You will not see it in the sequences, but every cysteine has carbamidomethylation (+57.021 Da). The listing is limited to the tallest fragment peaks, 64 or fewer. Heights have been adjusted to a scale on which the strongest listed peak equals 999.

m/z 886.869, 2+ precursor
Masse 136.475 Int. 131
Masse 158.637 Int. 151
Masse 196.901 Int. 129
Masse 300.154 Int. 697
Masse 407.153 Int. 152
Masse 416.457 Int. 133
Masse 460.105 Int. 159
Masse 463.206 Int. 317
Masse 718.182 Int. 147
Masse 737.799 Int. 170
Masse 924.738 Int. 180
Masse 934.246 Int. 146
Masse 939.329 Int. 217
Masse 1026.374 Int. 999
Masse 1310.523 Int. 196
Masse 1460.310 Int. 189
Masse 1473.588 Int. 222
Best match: DAIYGAGVSSCNDCQR
How sure: 0.90
Alternative assignments: none
Formula: C69H109N23O28S2
Monoisotopic mass: 1771.7254 Da
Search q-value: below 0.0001
From protein: Agrin (TRIADDRAFT_57635, B3S003)
Residues: 777-792
Precursor neutral mass: 1771.723 Da
Residues the ladder does not order: D1-I3, Y4-V8, S10-D13, C14-R16
Identified fragments:
b3: 300.154
y3: 463.206
y7: 939.329
y8: 1026.374
b13: 1310.523
y13: 1473.588

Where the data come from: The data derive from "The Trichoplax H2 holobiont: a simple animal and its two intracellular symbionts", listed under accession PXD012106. The sample derives from Trichoplax sp. H2. Recorded for this sample: material: whole animals. The peptides come from proteins digested with trypsin. Acquisition details: instrument Q Exactive, fragmentation HCD.